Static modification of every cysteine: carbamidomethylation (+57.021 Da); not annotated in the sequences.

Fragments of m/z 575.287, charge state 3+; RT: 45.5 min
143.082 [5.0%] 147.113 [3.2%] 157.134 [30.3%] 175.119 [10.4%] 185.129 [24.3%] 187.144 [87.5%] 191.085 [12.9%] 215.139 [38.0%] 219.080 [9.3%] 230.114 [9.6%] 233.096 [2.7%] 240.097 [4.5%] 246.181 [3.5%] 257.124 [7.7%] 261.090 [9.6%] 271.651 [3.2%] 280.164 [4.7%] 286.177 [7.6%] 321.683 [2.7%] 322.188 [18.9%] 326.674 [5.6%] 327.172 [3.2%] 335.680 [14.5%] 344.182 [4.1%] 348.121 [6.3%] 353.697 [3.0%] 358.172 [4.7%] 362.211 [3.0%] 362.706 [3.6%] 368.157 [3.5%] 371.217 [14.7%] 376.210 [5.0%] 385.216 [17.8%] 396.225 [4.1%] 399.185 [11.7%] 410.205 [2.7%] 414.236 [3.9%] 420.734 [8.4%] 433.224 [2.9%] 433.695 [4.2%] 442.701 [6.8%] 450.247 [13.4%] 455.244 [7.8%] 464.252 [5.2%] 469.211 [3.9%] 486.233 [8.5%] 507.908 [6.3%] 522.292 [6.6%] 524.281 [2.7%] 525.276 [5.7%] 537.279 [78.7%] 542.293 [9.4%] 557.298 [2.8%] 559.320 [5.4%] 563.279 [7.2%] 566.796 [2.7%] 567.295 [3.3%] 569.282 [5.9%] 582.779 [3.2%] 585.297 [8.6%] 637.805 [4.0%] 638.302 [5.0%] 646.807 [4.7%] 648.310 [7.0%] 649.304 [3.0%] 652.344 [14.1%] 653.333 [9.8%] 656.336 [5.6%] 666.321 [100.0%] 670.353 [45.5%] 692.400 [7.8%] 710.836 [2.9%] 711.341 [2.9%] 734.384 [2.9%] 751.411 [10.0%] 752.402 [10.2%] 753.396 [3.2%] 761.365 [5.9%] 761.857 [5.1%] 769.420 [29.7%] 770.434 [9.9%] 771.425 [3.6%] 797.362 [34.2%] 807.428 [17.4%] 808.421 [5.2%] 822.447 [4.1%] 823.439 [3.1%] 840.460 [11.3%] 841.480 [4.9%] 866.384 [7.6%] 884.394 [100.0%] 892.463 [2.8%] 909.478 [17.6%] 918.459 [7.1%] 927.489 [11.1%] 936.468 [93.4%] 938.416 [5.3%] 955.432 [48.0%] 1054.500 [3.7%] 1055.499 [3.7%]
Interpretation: ALTQQQVASMQ(deam)SQFR (confidence 99%)
Chemical formula: C72H118N22O25S
Intensity explained: 71%
Protein: Ferredoxin-fold anticodon-binding domain-containing protein 1 (FDXACB1, Q9BRP7)
Interpreted peaks: 157.134 is a2, 175.119 is y1, 185.129 is b2, 187.144 is internal LT-CO, 191.085 is internal SM-CO, 215.139 is internal LT, 219.080 is internal SM, 230.114 is internal TQ, 233.096 is internal MQ(deam)-CO, 257.124 is internal QQ, 261.090 is internal MQ(deam), 286.177 is b3, 322.188 is y2, 348.121 is internal SMQ(deam), 358.172 is internal TQQ, 396.225 is b4-H2O, 399.185 is y6²⁺, 414.236 is b4, 433.224 is y3-NH3, 433.695 is y7-H2O²⁺, 442.701 is y7²⁺, 450.247 is y3, 469.211 is y8-H2O²⁺, 486.233 is internal TQQQ, 524.281 is b5-H2O, 537.279 is y4, 542.293 is b5, 569.282 is p-H2O³⁺, 582.779 is y10-H2O²⁺, 646.807 is y11-H2O²⁺, 648.310 is y5-H2O, 652.344 is b6-H2O, 653.333 is b6-NH3, 666.321 is y5, 670.353 is b6, 710.836 is y12-H2O²⁺, 711.341 is y12-H2O²⁺ iso1, 751.411 is b7-H2O, 761.365 is y13-H2O²⁺, 761.857 is y13-NH3²⁺, 769.420 is b7, 797.362 is y6, 822.447 is b8-H2O, 823.439 is b8-NH3, 840.460 is b8, 866.384 is y7-H2O, 884.394 is y7, 909.478 is b9-H2O, 927.489 is b9, 955.432 is y8, 1054.500 is y9, 1055.499 is y9 iso1

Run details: The sample was sourced from Homo sapiens. For digestion, trypsin was used. For these spectra the fragmentation method was HCD.